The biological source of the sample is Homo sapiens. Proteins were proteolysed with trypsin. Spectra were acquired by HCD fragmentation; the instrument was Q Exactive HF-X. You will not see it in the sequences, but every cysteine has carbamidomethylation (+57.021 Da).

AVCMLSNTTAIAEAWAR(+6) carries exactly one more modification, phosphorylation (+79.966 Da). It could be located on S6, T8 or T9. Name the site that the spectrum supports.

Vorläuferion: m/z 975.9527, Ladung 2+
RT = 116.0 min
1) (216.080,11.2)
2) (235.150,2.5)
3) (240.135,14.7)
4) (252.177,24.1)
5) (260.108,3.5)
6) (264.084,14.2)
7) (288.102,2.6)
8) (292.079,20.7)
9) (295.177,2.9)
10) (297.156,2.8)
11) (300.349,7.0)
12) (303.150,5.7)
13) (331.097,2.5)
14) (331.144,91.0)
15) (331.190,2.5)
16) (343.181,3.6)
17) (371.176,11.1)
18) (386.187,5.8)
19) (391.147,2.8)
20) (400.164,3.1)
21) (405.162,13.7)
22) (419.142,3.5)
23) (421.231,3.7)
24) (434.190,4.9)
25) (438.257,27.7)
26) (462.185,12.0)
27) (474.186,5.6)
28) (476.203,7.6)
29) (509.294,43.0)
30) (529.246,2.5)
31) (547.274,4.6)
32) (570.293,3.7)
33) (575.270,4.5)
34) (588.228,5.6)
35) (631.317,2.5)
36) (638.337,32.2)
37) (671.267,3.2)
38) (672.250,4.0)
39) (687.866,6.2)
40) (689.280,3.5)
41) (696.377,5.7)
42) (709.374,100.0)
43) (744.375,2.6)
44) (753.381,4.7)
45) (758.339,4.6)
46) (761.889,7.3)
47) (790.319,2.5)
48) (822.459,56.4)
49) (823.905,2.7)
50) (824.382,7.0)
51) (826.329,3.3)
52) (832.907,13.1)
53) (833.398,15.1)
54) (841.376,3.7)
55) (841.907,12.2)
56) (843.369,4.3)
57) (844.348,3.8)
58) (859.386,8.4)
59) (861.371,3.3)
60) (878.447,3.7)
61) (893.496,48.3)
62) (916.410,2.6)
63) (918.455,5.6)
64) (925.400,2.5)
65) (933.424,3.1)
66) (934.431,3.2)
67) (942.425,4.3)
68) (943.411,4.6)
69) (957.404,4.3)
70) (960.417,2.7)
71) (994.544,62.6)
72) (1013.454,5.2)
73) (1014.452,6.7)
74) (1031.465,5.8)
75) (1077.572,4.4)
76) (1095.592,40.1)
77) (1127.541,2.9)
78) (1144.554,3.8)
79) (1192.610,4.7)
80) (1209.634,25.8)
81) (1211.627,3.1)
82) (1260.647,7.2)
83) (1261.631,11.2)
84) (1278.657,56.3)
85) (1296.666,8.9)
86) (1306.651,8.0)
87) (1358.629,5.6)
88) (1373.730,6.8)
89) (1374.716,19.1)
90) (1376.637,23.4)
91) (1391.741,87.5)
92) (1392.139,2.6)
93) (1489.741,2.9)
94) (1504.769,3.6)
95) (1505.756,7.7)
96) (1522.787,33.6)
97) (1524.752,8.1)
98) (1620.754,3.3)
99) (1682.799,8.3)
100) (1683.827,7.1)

The evidence from y10 at 1095.592 and y11 at 1209.634 fits S6 and not T8. Fits S6, not T9: y9 at 994.544, y10 at 1095.592 and y11 at 1209.634. Localized to S6: AVCMLS(ph)NTTAIAEAWAR(+6).

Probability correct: 99%
Fragment assignments:
252.177	y2
438.257	y3
509.294	y4
638.337	y5
709.374	y6
822.459	y7
893.496	y8
994.544	y9
1095.592	y10
1209.634	y11
1376.637	y12
1620.754	y14
331.144	b3
462.185	b4
575.270	b5
235.150	y2-NH3
421.231	y3-NH3
1077.572	y10-H2O
1192.610	y11-NH3
1278.657	y12-H3PO4
1358.629	y12-H2O
1391.741	y13-H3PO4
696.377	y13-H3PO4²⁺
1522.787	y14-H3PO4
761.889	y14-H3PO4²⁺
1682.799	y15-H3PO4
841.907	y15-H3PO4²⁺
758.339	b7-H3PO4
859.386	b8-H3PO4
1031.465	b10-H3PO4
1144.554	b11-H3PO4
303.150	a3
434.190	a4
547.274	a5
260.108	internal VC
264.084	internal CM-CO
292.079	internal CM
391.147	internal VCM
405.162	internal CML